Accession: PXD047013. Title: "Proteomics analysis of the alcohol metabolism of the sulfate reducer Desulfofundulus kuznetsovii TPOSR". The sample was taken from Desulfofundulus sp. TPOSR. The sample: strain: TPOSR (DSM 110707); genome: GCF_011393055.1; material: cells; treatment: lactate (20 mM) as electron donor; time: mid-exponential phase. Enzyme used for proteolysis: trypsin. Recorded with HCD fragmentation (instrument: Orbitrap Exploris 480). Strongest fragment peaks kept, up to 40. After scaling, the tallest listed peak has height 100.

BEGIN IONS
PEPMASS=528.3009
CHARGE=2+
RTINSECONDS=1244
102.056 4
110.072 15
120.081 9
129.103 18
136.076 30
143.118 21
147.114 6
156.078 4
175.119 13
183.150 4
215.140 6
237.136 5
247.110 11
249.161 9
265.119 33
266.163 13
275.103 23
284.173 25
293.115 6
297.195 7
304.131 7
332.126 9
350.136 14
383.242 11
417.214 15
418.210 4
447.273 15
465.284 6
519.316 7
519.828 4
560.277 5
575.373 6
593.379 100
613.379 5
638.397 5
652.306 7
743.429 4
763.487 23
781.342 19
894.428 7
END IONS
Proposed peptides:
  EYGIPIVHK, probability 99%
Formula: C50H78N12O13; Matched intensity: 68%; Bonds covered: 7 of 8; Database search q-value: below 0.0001; Measured neutral mass: 1054.587 Da; Residues the ladder does not order: E1-Y2
Interpreted peaks: a1 = 102.056; H immonium = 110.072; y1-H2O = 129.103; Y immonium = 136.076; y1 = 147.114; internal VH = 237.136; a2 = 265.119; y2-H2O = 266.163; b2-H2O = 275.103; y2 = 284.173; b2 = 293.115; y5++ = 297.195; b3-H2O = 332.126; b3 = 350.136; y3 = 383.242; internal PIVH = 447.273; b5 = 560.277; y5 = 593.379; y7 = 763.487